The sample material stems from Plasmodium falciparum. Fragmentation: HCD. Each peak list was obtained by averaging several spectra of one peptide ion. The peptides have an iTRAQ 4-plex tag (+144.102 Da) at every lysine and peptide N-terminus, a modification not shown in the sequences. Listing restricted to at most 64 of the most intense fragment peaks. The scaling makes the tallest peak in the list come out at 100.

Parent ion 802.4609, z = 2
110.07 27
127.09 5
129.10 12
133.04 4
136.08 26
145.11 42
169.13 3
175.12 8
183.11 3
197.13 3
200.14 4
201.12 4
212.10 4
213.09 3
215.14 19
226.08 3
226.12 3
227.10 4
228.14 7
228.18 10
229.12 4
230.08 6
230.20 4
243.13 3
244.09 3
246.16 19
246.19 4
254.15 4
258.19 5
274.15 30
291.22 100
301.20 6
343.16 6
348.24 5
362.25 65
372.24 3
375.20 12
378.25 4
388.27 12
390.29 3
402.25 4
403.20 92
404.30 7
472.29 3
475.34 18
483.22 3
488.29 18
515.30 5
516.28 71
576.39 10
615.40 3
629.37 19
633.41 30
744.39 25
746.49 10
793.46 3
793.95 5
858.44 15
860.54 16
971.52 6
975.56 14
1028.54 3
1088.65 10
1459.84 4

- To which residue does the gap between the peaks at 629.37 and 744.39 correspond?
  Measured gap 115.02 versus residue mass 115.03: a match to aspartate (D).

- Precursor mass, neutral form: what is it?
  It is 1602.907 Da, since (m/z − 1.00728) × 2 gives that value.

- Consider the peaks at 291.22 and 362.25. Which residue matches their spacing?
  The spacing of 71.03 matches alanine (A), whose residue mass is 71.04.

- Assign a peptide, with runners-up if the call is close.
  EEIIDNLGTIAK [high, 99%]

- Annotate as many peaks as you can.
  intact tag 145.11 | int. TI-18 197.13 | int. NL-28 200.14 | int. ID-28 201.12 | int. TI 215.14 | int. NL 228.14 | int. ID 229.12 | int. DN 230.08 | int. EI 243.13 | a1 246.16 | b1 274.15 | y1 291.22 | int. IDN 343.16 | y2 362.25 | a2 375.20 | b2 403.20 | y3 475.34 | y8^2 488.29 | b3 516.28 | y4 576.39 | y5-18 615.40 | b4 629.37 | y5 633.41 | b5 744.39 | y6 746.49 | p-18^2 793.46 | p-17^2 793.95 | b6 858.44 | y7 860.54 | b7 971.52 | y8 975.56 | b8 1028.54 | y9 1088.65

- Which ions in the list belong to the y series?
  y1, y2, y3, y4, y5, y6, y7, y8 and y9.